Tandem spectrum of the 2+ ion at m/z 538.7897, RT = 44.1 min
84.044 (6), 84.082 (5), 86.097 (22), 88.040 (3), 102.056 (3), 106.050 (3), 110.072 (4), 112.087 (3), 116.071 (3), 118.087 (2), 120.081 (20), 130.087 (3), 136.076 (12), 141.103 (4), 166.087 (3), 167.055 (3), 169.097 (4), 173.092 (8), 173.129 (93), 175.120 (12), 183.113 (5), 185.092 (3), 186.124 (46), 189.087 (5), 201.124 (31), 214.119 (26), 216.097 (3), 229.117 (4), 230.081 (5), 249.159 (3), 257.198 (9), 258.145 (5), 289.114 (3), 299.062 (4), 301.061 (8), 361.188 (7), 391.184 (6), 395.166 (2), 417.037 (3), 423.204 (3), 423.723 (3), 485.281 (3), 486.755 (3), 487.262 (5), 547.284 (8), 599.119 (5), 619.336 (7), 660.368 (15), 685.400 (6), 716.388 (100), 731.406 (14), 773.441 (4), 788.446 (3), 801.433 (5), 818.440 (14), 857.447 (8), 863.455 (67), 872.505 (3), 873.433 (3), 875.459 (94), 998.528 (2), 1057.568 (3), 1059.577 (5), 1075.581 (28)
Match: NVFPNMKAR [fairly confident]
Formula: C47H77N15O12S
Calculated monoisotopic mass: 1075.5597 Da
Bond coverage: 4 of 8
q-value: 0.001
From protein: DNA-binding protein RFX7 (RFX7, Q2KHR2)
Protein positions: 156-164
Taxon: Homo sapiens
Measured neutral mass: 1075.565 Da
Residues whose order the peaks leave open: N1-V2, N5-A8
Assignments: 175.120: y1, 619.336: y5, 716.388: y6, 863.455: y7, 214.119: b2, 361.188: b3, 423.723: y7-NH3 2+, 186.124: a2, 84.082: Imm-K-NH3, 112.087: Imm-R-NH3, 120.081: Imm-F

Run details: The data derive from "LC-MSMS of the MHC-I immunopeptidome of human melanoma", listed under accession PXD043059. The origin of the sample is Homo sapiens. Undigested sample; no protease applied. Analysis was carried out on orbitrap.